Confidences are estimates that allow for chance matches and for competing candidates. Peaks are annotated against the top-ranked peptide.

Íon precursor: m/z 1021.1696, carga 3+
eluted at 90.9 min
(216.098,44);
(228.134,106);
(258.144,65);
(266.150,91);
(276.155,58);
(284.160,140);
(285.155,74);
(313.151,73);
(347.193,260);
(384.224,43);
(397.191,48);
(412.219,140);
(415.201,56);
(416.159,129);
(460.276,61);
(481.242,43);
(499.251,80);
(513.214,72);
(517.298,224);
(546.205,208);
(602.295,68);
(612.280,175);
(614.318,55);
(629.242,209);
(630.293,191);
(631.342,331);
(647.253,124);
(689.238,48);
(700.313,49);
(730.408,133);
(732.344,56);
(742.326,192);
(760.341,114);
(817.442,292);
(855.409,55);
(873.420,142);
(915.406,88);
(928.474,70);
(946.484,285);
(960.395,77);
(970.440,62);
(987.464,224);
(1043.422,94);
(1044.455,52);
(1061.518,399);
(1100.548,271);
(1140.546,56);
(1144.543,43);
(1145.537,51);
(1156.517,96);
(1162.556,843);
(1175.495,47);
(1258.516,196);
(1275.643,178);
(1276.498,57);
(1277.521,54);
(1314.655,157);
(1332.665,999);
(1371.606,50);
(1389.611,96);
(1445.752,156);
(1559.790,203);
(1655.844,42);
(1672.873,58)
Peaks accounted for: 1332.665 (y13+) | 1162.556 (y11+) | 1061.518 (y10+) | 631.342 (y6+) | 817.442 (y8+) | 946.484 (y9+) | 347.193 (y3+) | 517.298 (y5+) | 546.205 (internal PGMME) | 1559.790 (y15+) | 1258.516 (b13-H2O+) | 630.293 (b7+) | 1275.643 (y12+) | 612.280 (b7-H2O+) | 1314.655 (y13-H2O+) | 1445.752 (y14+) | 284.160 (internal PVS) | 412.219 (b5+) | 730.408 (y7+) | 647.253 (internal PGMMET) | 228.134 (internal LN) | 1389.611 (b14+) | 266.150 (internal PVS-H2O) | 915.406 (b10+) | 499.251 (b6+) | 285.155 (a4+) | 313.151 (b4+) | 928.474 (y9-H2O+) | 602.295 (a7+) | 258.144 (y2-H2O+) | 460.276 (y4+) | 276.155 (y2+) | 1672.873 (y16+) | 415.201 (internal PVSM) | 614.318 (y6-NH3+) | 1145.537 (y11-NH3+) | 1371.606 (b14-H2O+) | 1175.495 (b12+) | 216.098 (b3+) | 481.242 (b6-H2O+) | 1144.543 (y11-H2O+) | 384.224 (a5+) | 1655.844 (y16-NH3+)
Matches:
1) SGAPVSMPGMMETILNLGLTDESVNGLAEK (prob. 0.99)
Mods: none
Intensity explained: 77%
Bonds covered: 22 of 29
From protein: Pyruvate, phosphate dikinase (ppdK, A0A0B7GVS2)
Measured neutral mass: 3060.487 Da

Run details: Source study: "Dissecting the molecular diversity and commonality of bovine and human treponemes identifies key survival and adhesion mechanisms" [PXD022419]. Comparative genomics of bovine digital dermatitis treponemes, human treponemes and a bovine gastrointestinal treponeme, supported by shotgun proteomics of the sequenced strains grown in routine culture. Proteomes were used to confirm expression of genes unique to bovine strains, such as the phosphate utilisation cluster and the mannuronic acid sugar pathway. Proteins were digested with trypsin. The mass spectrometer used for acquisition was Q Exactive.